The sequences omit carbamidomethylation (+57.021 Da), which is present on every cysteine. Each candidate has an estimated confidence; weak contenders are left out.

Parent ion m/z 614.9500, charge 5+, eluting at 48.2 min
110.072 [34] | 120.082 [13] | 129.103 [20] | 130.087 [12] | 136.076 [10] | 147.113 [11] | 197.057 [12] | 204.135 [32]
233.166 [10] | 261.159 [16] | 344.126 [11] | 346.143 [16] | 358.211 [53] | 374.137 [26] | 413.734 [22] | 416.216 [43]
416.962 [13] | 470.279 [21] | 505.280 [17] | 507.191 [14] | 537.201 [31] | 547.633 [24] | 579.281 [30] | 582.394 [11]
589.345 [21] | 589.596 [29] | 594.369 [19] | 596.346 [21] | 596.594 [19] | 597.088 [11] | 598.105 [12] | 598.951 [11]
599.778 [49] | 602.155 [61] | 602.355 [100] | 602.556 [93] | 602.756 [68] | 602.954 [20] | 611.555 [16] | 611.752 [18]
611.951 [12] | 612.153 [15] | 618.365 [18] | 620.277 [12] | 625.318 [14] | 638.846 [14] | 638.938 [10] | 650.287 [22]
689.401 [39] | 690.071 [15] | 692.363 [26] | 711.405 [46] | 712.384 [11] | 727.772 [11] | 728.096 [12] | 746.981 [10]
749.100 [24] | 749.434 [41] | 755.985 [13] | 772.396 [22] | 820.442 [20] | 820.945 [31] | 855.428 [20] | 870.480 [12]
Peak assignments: {"y1+": 147.113, "y2+": 204.135, "y3+": 261.159, "y4+": 358.211, "y5+": 505.280, "y6+": 618.365, "y7+": 689.401, "y8++": 413.734, "y9++": 470.279, "y12++": 638.846, "b10++": 582.394, "b11++": 638.938, "b13++": 755.985, "b18+++": 711.405, "b19+++": 749.100, "y1-H2O+": 129.103, "y1-NH3+": 130.087, "b13-H2O++": 746.981, "precursor-CH4SO^5": 602.155, "precursor-NH3^5": 611.555, "immonium H": 110.072, "immonium F": 120.082, "precursor-CH4SO^5 13C": 602.355, "precursor-CH4SO^5 13C2": 602.556, "precursor-CH4SO^5 13C3": 602.756, "precursor-NH3^5 13C": 611.752, "precursor-NH3^5 13C2": 611.951, "precursor-NH3^5 13C3": 612.153, "b19+++ 13C": 749.434}
Best match: LRRQLAKLAIIFSHM(ox)HAELHALFPGGK
P(correct): 0.90
Modified residues: oxidation on M15
Precursor mass error: -1.3 ppm
Bond coverage: 13 of 26

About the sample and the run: The sample under study is from Homo sapiens. Cleavage enzyme: trypsin. For these spectra the fragmentation method was HCD.